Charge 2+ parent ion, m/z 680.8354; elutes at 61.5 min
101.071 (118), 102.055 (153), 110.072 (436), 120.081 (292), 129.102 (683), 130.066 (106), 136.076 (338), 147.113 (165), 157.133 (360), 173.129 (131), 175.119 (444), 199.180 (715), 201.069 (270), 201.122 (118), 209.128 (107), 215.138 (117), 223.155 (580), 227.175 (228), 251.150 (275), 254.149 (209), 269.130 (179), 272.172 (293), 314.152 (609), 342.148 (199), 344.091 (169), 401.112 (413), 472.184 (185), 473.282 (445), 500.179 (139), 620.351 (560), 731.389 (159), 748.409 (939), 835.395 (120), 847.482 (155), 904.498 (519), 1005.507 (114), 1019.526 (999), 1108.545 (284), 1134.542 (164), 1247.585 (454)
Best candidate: IC[Nethylmaleimide]DGVQFGAGIR
Reliability: firm
Alternatives: -
Modifications: N-ethylmaleimide on C2; Mass error: -3.1 ppm; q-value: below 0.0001; Source protein: Sorting and assembly machinery component 50 homolog (Samm50, Q6AXV4); Measured neutral mass: 1359.656 Da
What each peak is: immonium Q at 101.071, immonium F at 120.081, y1 at 175.119, a2 at 314.152, b2 at 342.148, int. C[Nethylmaleimide]D at 344.091, int. C[Nethylmaleimide]DG at 401.112, y5 at 473.282, int. C[Nethylmaleimide]DGV at 500.179, y6 at 620.351, y7-NH3 at 731.389, y7 at 748.409, y8 at 847.482, y9 at 904.498, y10 at 1019.526, y11 at 1247.585

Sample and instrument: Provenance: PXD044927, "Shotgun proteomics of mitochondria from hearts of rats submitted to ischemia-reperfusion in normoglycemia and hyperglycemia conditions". The sample under study is from Rattus norvegicus. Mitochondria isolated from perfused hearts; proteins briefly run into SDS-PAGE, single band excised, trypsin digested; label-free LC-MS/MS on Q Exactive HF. Experimental condition: material: cardiac mitochondria; treatment: ex vivo ischemia-reperfusion; medium: hyperglycemic Krebs-Henseleit buffer. The peptides come from proteins digested with trypsin. These spectra were measured on Q Exactive HF.